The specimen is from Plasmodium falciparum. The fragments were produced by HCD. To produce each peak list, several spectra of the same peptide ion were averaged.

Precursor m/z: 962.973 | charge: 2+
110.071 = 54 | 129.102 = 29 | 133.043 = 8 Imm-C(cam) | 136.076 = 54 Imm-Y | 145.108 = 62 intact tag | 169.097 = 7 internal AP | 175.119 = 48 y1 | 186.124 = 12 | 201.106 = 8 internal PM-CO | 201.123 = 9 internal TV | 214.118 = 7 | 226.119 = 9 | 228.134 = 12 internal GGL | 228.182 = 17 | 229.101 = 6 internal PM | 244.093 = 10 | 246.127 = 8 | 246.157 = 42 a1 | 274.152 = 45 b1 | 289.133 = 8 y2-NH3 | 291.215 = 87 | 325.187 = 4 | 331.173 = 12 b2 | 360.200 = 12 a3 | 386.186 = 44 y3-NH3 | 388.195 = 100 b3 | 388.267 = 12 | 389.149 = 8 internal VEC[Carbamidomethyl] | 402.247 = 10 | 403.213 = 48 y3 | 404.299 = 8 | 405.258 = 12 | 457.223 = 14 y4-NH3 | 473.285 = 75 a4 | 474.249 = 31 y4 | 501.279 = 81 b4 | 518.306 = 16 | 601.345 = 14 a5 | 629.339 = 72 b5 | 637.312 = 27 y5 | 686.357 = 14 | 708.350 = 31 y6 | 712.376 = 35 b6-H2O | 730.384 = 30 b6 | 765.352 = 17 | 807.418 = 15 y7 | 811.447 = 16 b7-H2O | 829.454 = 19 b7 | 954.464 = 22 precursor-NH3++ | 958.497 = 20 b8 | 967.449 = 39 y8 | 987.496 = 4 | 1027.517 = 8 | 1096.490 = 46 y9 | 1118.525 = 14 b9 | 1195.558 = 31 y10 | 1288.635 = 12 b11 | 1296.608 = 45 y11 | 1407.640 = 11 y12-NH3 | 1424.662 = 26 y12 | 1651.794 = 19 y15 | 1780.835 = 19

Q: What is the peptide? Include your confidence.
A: [iTRAQ4plex]-EGGLQTVEC[Carbamidomethyl]VAYAPMR (prob. 99%)

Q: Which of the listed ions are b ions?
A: b1, b2, b3, b4, b5, b6, b7, b8, b9 and b11.

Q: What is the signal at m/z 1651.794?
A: The m/z 1651.794 peak is y15, meaning the last 15 residues (GGLQTVECVAYAPMR), charge 1+.

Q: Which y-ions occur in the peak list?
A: y1, y3, y4, y5, y6, y7, y8, y9, y10, y11, y12 and y15.